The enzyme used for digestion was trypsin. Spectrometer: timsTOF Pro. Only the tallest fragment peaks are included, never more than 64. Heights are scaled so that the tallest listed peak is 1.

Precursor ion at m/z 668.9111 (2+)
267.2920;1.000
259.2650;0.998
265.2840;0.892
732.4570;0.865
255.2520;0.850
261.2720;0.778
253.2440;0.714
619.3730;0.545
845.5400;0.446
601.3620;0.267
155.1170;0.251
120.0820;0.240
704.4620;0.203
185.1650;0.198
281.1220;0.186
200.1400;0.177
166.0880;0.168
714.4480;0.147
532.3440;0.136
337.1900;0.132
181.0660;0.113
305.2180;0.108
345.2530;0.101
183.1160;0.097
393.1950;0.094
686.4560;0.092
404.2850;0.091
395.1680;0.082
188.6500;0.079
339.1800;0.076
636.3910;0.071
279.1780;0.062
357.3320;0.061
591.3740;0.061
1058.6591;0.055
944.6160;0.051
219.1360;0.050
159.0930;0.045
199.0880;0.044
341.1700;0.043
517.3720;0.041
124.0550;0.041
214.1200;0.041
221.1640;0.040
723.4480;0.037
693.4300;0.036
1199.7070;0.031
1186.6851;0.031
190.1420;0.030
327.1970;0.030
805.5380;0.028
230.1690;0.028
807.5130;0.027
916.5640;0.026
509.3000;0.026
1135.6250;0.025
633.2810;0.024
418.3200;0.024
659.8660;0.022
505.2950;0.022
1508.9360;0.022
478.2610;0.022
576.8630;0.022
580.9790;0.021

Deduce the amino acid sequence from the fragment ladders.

Charge 2+ and m/z 668.9111 put the neutral mass of the precursor at 1335.808 Da.

b series, N-terminal end first, starting from the mass of a proton (1.007):
b1 404.2850: +403.2777 = V with the terminal +304.21
b2 532.3440: +128.0590 = Q
b3 619.3730: +87.0290 = S
b4 732.4570: +113.0840 = L/I
b5 845.5400: +113.0830 = L/I
b6 944.6160: +99.0760 = V
b7 1058.6591: +114.0431 = N
Subtracting water and the last b ion from MH+: 260.15 = a mass that would fit F + L/I

These steps get as far as (+304.21)-VQSLLVN[260.15 Da], leaving the gaps open. Mass does not tell L from I, so L stands for either.

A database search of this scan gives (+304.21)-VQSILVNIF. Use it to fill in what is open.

IF weighs 260.152, for the gap of 260.15.
Peptide mass: 1335.809 Da (calculated).

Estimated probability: 99%
Identified fragments: {"120.0820": "F immonium", "166.0880": "y1", "305.2180": "intact tag", "404.2850": "b1", "532.3440": "b2", "591.3740": "a3", "601.3620": "b3-H2O", "619.3730": "b3", "704.4620": "a4", "714.4480": "b4-H2O", "732.4570": "b4", "845.5400": "b5", "944.6160": "b6", "1058.6591": "b7"}